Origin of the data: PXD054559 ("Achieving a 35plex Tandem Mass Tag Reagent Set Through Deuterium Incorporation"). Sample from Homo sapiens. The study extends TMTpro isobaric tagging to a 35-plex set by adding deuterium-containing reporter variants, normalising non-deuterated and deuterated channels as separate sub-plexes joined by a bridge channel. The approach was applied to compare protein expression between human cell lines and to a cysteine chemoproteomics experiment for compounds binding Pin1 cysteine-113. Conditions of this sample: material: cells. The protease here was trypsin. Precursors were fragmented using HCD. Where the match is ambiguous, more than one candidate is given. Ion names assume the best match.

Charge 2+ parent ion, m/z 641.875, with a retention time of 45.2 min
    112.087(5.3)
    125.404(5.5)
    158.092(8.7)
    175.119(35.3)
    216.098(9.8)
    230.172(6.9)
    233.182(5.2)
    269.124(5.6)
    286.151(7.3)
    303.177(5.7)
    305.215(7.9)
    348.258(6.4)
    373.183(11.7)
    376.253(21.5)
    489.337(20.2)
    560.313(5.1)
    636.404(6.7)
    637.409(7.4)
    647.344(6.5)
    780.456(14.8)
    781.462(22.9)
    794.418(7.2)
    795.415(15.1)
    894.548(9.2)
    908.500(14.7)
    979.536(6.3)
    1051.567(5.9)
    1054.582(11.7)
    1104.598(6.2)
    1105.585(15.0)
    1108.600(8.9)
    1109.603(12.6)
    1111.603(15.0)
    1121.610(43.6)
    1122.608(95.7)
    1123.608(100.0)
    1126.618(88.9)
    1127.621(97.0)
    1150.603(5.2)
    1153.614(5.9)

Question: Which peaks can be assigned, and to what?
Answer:
- y1+, 175.119
- y2+, 303.177
- y5+, 560.313
- y6+, 647.344
- y7+, 794.418
- b1+, 376.253
- b2+, 489.337
- b3+, 636.404
- b5+, 780.456
- y1-NH3+, 158.092
- y2-NH3+, 286.151
- y3-NH3+, 373.183
- a1+, 348.258
- immonium R-NH3, 112.087
- tag ion, 305.215

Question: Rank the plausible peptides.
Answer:
1) [TMTpro]-AIFSGISQR | confident

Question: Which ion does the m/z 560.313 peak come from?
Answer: Assignment for m/z 560.313: y5+, i.e. the last 5 residues (GISQR), charge 1+.

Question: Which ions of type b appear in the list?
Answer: b1, b2, b3 and b5.

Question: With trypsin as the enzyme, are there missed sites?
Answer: No, none.